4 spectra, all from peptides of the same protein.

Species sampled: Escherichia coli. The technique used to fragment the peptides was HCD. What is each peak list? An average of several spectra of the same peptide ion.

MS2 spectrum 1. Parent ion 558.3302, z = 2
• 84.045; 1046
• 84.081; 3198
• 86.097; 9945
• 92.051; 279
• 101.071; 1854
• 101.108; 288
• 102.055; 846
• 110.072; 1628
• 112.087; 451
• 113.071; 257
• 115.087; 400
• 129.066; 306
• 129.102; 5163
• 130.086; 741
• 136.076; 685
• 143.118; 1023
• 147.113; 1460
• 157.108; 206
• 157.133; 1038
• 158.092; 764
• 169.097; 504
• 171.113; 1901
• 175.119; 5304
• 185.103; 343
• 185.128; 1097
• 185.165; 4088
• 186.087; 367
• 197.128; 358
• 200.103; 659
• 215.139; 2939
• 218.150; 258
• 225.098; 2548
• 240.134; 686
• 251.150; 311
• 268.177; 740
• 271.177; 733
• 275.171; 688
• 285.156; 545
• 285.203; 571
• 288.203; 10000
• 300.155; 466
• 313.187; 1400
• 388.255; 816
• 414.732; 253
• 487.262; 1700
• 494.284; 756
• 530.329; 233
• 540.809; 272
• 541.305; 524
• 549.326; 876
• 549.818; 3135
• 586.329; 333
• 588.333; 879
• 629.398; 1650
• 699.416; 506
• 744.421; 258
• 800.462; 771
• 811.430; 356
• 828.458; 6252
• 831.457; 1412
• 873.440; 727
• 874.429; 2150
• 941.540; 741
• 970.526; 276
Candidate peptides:
1. KRSDVIEIR (0.99)
Marked peaks: 288.20 -> y2+ | 86.10 -> Imm-L/I | 828.46 -> b7+ | 175.12 -> y1+ | 84.08 -> Imm-K-NH3 | 549.82 -> p-NH3++ | 487.26 -> b4+ | 629.40 -> y5+ | 831.46 -> y7+ | 84.05 -> Imm-E-H2O | 549.33 -> p-H2O++ | 102.06 -> Imm-E | 800.46 -> a7+ | 158.09 -> y1-NH3+ | 494.28 -> y8++ | 941.54 -> b8+ | 268.18 -> b2-NH3+ | 271.18 -> y2-NH3+ | 285.20 -> b2+ | 285.16 -> b5-NH3++ | 699.42 -> b6+ | 112.09 -> Imm-R-NH3 | 811.43 -> b7-NH3+ | 586.33 -> b5+ | 101.11 -> a1+ | 970.53 -> y8-NH3+ | 744.42 -> y6+ | 414.73 -> b7++ | 530.33 -> y4+ | 157.11 -> y1-H2O+

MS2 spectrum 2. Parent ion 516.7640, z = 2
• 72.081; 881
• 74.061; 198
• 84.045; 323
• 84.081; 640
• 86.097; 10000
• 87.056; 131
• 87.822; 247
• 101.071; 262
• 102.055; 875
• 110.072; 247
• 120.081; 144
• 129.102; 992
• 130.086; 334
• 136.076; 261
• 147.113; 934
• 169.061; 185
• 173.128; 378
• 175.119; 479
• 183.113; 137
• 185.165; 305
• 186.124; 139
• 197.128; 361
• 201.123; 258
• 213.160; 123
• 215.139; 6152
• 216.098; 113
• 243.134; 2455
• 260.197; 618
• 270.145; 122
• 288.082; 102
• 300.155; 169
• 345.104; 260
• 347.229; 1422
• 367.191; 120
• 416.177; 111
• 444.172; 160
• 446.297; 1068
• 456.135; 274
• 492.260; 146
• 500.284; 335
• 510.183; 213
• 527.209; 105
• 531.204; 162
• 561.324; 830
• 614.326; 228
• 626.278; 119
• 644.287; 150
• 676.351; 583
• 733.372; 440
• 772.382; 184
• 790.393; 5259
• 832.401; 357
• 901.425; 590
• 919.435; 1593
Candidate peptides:
1. LEGGN[Deamidated]DVSLK (0.99)
Marked peaks: 86.10 -> Imm-L/I | 215.14 -> a2+ | 790.39 -> y8+ | 243.13 -> b2+ | 919.44 -> y9+ | 347.23 -> y3+ | 446.30 -> y4+ | 129.10 -> y1-H2O+ | 147.11 -> y1+ | 72.08 -> Imm-V | 102.06 -> Imm-E | 561.32 -> y5+ | 84.08 -> Imm-K-NH3 | 260.20 -> y2+ | 901.43 -> y9-H2O+ | 676.35 -> y6+ | 733.37 -> y7+ | 173.13 -> internal SL-CO | 130.09 -> y1-NH3+ | 84.05 -> Imm-E-H2O | 345.10 -> internal GGN[Deamidated]D | 201.12 -> internal SL | 772.38 -> y8-H2O+ | 300.16 -> b3+ | 183.11 -> internal SL-H2O | 367.19 -> y7++ | 288.08 -> internal GN[Deamidated]D

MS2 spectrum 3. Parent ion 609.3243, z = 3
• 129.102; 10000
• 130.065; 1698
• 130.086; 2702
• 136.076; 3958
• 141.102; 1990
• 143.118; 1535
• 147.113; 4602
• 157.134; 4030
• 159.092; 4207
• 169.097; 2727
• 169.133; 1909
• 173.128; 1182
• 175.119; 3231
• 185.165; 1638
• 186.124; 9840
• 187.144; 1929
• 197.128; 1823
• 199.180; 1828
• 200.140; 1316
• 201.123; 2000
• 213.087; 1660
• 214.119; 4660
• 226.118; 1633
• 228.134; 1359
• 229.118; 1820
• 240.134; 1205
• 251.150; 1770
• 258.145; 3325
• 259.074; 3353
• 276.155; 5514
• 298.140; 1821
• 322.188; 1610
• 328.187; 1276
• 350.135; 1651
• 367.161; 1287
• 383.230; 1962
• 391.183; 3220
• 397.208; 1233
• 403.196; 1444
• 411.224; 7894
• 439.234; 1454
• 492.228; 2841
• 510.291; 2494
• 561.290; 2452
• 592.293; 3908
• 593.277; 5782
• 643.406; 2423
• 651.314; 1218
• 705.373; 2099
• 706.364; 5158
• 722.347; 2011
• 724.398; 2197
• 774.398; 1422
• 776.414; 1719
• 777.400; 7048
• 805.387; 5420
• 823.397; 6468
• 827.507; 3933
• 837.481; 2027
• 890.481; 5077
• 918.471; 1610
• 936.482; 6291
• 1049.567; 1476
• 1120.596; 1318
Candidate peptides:
1. KYFPDATILALTTN[Deamidated]EK (0.99)
Marked peaks: 129.10 -> y1-H2O+ | 777.40 -> y7+ | 823.40 -> b7+ | 936.48 -> b8+ | 593.28 -> y5+ | 276.16 -> y2+ | 805.39 -> b7-H2O+ | 706.36 -> y6+ | 890.48 -> y8+ | 147.11 -> y1+ | 136.08 -> Imm-Y | 258.15 -> y2-H2O+ | 391.18 -> y3+ | 492.23 -> y4+ | 130.09 -> y1-NH3+ | 722.35 -> b6+ | 213.09 -> internal PD | 918.47 -> b8-H2O+ | 1049.57 -> b9+ | 439.23 -> b3+ | 403.20 -> b7-H2O++ | 1120.60 -> b10+ | 651.31 -> b5+

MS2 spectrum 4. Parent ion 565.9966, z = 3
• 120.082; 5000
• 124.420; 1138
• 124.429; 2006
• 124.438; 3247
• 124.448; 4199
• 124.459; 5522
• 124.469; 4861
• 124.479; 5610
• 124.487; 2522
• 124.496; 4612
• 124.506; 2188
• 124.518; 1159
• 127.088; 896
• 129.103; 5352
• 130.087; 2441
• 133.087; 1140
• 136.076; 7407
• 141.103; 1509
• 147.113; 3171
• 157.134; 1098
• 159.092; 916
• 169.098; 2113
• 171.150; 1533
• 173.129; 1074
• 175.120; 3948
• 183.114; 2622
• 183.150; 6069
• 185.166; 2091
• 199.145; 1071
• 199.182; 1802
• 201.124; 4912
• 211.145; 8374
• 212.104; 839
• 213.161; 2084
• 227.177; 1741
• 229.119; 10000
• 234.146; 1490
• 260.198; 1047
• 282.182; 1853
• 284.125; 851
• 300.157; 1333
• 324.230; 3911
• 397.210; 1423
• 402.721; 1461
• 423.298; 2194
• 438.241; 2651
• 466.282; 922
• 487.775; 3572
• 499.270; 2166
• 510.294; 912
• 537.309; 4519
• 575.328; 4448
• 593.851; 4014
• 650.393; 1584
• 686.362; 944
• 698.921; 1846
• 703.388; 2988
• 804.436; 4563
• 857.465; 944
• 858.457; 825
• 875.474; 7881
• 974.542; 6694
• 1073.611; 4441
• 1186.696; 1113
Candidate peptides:
1. LDAPLIVVATQGGKSAR (0.99)
Marked peaks: 229.12 -> b2+ | 211.15 -> internal PL | 875.47 -> y9+ | 974.54 -> y10+ | 183.15 -> internal PL-CO | 201.12 -> a2+ | 804.44 -> y8+ | 537.31 -> y11++ | 575.33 -> y6+ | 1073.61 -> y11+ | 593.85 -> y12++ | 175.12 -> y1+ | 324.23 -> internal PLI | 487.78 -> y10++ | 703.39 -> y7+ | 438.24 -> y9++ | 423.30 -> internal PLIV | 169.10 -> internal AP | 185.17 -> internal IV-CO | 213.16 -> internal IV | 282.18 -> internal APL | 698.92 -> y14++ | 199.18 -> internal LI-CO | 227.18 -> internal LI | 650.39 -> y13++ | 171.15 -> internal VV-CO | 141.10 -> internal AP-CO | 402.72 -> y8++ | 397.21 -> b4+ | 300.16 -> b3+ | 1186.70 -> y12+ | 199.15 -> internal VV | 686.36 -> y7-NH3+ | 857.47 -> y9-H2O+ | 466.28 -> y14+++ | 510.29 -> b5+ | 284.13 -> internal DAP | 858.46 -> y9-H2O+ iso1

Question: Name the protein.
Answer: Pyruvate kinase I (pykF, P0AD61).

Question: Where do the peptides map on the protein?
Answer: LEGGNDVSLK (77-86), KRSDVIEIR (196-204), LDAPLIVVATQGGKSAR (369-385), KYFPDATILALTTNEK (389-404).

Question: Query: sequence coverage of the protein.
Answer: Coverage 11% (52/470 residues).